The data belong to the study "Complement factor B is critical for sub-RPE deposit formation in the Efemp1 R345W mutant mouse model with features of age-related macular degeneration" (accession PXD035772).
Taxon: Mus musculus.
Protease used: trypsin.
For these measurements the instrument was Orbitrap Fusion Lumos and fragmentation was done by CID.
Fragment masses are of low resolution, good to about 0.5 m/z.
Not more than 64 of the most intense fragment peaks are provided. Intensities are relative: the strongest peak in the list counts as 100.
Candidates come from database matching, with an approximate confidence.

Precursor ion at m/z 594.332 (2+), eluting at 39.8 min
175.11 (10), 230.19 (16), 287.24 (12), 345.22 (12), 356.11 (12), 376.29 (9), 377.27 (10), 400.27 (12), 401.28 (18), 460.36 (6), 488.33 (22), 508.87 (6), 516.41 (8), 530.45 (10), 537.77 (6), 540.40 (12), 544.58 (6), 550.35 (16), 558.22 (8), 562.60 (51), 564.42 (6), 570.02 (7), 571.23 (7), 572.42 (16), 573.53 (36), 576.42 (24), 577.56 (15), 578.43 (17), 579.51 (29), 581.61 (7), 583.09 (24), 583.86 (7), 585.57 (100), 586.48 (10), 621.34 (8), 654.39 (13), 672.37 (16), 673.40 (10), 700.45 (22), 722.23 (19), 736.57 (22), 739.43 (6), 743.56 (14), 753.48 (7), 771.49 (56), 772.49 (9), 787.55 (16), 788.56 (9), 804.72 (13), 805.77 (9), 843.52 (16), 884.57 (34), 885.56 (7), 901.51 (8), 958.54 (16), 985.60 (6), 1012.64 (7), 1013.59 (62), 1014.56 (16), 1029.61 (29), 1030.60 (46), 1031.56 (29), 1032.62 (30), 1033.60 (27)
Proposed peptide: [TMT6plex]-GNSPSVLER
Probability: 99%
Mods: a TMT 6/10/11-plex tag on the N-terminus; Elemental formula: C47[13C]4H87N14[15N]O17; Calculated mass: 1186.6509 Da; Share of listed intensity explained: 41%; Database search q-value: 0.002; Residues whose order the peaks leave open: P4-S5
Assignments:
prec-H2O²⁺ 585.57
b8 1013.59
b6 771.49
b7 884.57
y6 700.45
b3 488.33
b2 401.28
b5 672.37
b8+i 1014.56
y7 787.55
b5-H2O 654.39
y3-NH3 400.27
b1 287.24
y1 175.11
y7+i 788.56
b6+i 772.49
y8 901.51
y4 516.41
b7+i 885.56
b6-H2O 753.48
a3 460.36
a8 985.60